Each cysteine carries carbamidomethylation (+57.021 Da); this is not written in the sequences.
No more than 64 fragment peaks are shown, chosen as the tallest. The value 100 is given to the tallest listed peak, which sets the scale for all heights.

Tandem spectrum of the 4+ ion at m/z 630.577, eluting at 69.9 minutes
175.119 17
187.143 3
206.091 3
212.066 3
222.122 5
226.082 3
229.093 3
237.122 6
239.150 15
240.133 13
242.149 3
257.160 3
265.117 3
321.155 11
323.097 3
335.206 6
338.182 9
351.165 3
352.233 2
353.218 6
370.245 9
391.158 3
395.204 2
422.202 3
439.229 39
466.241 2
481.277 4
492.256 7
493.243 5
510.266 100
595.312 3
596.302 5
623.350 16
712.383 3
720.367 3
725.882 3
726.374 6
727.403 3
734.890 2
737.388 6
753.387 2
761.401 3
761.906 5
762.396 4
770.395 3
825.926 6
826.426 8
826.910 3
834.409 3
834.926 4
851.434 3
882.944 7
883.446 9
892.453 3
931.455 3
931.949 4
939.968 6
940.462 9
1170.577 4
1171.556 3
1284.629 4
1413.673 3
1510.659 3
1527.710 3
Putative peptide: QKLQDETNLRLEAENNLATYR [99%]
Mods: none; Chemical formula: C106H175N33O38; Explained intensity: 81%; Protein's organism: Felis catus; Measured neutral mass: 2518.279 Da; Order taken from the database: Q1-K2, Q4-E12, A13-E14
Labelled peaks: {"y1+": 175.119, "y2+": 338.182, "y3+": 439.229, "y4+": 510.266, "y5+": 623.350, "y6+": 737.388, "y7+": 851.434, "b2+": 257.160, "b3+": 370.245, "b12++": 734.890, "b14++": 834.926, "y2-NH3+": 321.155, "y3-NH3+": 422.202, "y4-H2O+": 492.256, "y4-NH3+": 493.243, "y6-NH3+": 720.367, "y7-NH3+": 834.409, "b2-H2O+": 239.150, "b2-NH3+": 240.133, "b3-H2O+": 352.233, "b3-NH3+": 353.218, "b4-NH3+": 481.277, "b5-NH3+": 596.302, "b12-H2O++": 725.882, "b12-NH3++": 726.374, "b13-H2O++": 761.401, "b14-H2O++": 825.926, "b15-H2O++": 882.944, "b15-NH3++": 883.446, "b16-H2O++": 939.968, "b16-NH3++": 940.462, "NN internal": 229.093, "TY-CO internal": 237.122, "LQ internal": 242.149, "TY internal": 265.117, "b13-H2O++ isotope": 761.906, "b14-H2O++ isotope": 826.426}

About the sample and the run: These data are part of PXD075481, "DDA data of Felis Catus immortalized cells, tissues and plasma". The sample analysed here came from Felis catus. Sample conditions: material: brain tissue; health: healthy. enzyme=trypsin. Note that the data were acquired on Q Exactive HF with HCD fragmentation.